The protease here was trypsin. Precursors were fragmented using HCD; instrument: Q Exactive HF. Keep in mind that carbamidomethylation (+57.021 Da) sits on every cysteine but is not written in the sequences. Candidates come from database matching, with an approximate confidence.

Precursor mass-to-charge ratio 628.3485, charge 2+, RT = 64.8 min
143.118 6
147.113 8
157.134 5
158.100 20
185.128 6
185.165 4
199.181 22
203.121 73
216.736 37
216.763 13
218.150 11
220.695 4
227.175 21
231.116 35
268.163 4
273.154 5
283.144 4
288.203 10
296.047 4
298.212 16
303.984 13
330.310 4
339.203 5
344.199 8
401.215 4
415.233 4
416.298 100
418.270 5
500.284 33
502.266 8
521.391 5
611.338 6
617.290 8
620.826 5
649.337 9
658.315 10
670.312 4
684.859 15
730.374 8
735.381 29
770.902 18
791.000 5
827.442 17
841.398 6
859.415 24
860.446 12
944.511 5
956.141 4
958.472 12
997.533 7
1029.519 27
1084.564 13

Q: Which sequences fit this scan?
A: LLAVEIDTPER
Confidence: 0.99

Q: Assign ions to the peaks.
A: 199.181 -> a2 | 227.175 -> b2 | 298.212 -> b3 | 401.215 -> y3 | 502.266 -> y4 | 617.290 -> y5 | 730.374 -> y6 | 841.398 -> y7-H2O | 859.415 -> y7 | 958.472 -> y8 | 1029.519 -> y9

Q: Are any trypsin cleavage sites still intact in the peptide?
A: Zero.

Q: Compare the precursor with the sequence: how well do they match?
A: A theoretical m/z of 628.3483 puts the error at +0.4 ppm.